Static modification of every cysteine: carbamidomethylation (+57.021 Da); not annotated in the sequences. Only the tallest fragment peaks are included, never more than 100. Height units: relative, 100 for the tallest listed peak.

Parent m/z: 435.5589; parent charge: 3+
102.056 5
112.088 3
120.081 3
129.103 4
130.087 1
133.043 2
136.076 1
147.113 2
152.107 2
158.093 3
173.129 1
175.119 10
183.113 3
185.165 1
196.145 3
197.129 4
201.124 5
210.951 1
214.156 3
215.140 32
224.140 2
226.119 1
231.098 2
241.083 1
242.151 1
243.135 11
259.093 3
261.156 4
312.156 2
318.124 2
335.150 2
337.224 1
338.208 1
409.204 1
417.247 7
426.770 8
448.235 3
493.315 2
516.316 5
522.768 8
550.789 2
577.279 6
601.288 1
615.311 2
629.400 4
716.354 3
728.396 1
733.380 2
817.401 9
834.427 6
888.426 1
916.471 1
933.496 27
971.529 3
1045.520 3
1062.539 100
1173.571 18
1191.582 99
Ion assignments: imm E (102.056); imm R-17 (112.088); imm C(cam) (133.043); y1-17 (158.093); internal-VT-28 (173.129); y1 (175.119); internal-VT-18 (183.113); internal-VT (201.124); a2 (215.140); internal-EE-28 (231.098); internal-EE-18 (241.083); b2 (243.135); internal-EE (259.093); y2-17 (318.124); y2 (335.150); y6-17^2 (409.204); y3 (448.235); y8-18^2 (522.768); y4 (577.279); y5-17 (716.354); b6 (728.396); y5 (733.380); y6-17 (817.401); y6 (834.427); y7-17 (916.471); y7 (933.496); y8-17 (1045.520); y8 (1062.539); y9-18 (1173.571); y9 (1191.582)
First choice: LEEVTRELCR
P(correct): 99%
Also possible: none
Modified residues: only the fixed ones | Chemical formula: C53H93N17O19S | Precursor neutral mass: 1303.655 Da | Residues whose order the peaks leave open: none

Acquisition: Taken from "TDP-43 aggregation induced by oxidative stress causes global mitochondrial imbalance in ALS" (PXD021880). Taxonomy: Mus musculus. Proteins were digested with trypsin. Instrument for these spectra: Q Exactive HF. These are deconvoluted peaks, so an ion of higher charge, the precursor included, can appear at its 1+ m/z.